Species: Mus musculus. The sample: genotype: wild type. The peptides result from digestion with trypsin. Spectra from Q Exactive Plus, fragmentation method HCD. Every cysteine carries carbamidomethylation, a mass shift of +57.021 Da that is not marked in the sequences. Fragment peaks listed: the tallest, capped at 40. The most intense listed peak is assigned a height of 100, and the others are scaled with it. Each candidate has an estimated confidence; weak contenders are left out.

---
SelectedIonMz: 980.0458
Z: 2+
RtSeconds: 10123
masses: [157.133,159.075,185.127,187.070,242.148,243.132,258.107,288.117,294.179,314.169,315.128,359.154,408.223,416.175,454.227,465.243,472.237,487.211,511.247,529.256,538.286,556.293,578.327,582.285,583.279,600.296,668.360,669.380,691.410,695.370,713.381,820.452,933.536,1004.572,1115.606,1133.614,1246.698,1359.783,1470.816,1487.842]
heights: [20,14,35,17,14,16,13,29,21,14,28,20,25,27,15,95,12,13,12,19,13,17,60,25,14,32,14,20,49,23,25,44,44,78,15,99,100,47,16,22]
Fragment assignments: {"157.133": "a2", "159.075": "int(TG)", "185.127": "b2", "187.070": "int(GE)", "242.148": "int(QL)", "243.132": "int(LE)", "258.107": "int(EQ)", "288.117": "int(TGE)", "294.179": "y2", "314.169": "int(LEA)", "315.128": "int(GEQ)", "359.154": "int(ATGE)", "408.223": "y3", "416.175": "int(TGEQ)", "454.227": "b5-H2O", "465.243": "y4", "472.237": "b5", "578.327": "y5", "582.285": "b6-H2O", "600.296": "b6", "691.410": "y6", "695.370": "b7-H2O", "713.381": "b7", "820.452": "y7", "933.536": "y8", "1004.572": "y9", "1115.606": "y10-H2O", "1133.614": "y10", "1246.698": "y11", "1359.783": "y12", "1470.816": "y13-NH3", "1487.842": "y13"}
Top hit: IATGEQLLEALELLGNFK
Posterior probability: 99%
Other contenders: none in contention
Mods: none
Elemental formula: C89H147N21O28
Organism: Mus musculus
Measured neutral mass: 1958.077 Da